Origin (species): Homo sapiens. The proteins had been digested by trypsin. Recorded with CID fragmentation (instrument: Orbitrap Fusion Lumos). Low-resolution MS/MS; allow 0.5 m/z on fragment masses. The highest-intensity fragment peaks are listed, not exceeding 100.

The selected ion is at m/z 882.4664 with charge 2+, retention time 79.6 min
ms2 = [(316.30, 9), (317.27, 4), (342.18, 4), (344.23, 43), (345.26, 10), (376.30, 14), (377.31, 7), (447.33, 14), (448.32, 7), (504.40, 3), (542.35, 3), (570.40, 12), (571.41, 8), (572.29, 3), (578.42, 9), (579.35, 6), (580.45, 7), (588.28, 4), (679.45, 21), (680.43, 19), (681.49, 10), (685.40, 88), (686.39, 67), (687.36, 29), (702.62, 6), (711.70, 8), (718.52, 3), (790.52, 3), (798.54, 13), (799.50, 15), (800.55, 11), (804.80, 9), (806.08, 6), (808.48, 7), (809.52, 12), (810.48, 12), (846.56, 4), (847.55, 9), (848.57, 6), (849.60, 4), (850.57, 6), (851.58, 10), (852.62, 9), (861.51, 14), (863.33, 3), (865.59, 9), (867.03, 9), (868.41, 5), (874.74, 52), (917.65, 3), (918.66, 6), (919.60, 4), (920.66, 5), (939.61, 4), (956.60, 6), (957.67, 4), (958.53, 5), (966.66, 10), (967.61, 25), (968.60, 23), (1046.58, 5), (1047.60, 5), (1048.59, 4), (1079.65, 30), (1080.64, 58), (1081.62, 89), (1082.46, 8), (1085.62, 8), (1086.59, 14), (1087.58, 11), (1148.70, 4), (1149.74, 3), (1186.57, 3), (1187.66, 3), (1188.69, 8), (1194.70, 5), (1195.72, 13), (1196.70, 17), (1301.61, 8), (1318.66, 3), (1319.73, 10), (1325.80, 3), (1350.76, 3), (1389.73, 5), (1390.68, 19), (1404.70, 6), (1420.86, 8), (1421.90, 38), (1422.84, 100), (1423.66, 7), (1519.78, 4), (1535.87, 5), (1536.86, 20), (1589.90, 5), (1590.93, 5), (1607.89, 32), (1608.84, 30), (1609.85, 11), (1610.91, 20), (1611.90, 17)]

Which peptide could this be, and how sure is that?
(tmt)-NPEDLSAETMAK(tmt), secure, 99%

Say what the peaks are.
316.30: a1; 344.23: b1; 376.30: y1; 447.33: y2; 542.35: a3; 570.40: b3; 578.42: y3; 679.45: y4; 685.40: b4; 790.52: y5-H2O; 798.54: b5; 808.48: y5; 861.51: y6-H2O; 868.41: b6-NH3; 939.61: b7-NH3; 956.60: b7; 957.67: b7 isotope; 966.66: y7; 1079.65: y8; 1085.62: b8; 1186.57: b9; 1187.66: b9 isotope; 1194.70: y9; 1420.86: y11

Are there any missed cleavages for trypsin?
None were missed.

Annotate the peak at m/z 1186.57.
The annotation at m/z 1186.57 is b9, which stands for the first 9 residues (NPEDLSAET), charge 1+.

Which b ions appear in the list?
b1, b3, b4, b5, b7, b8 and b9.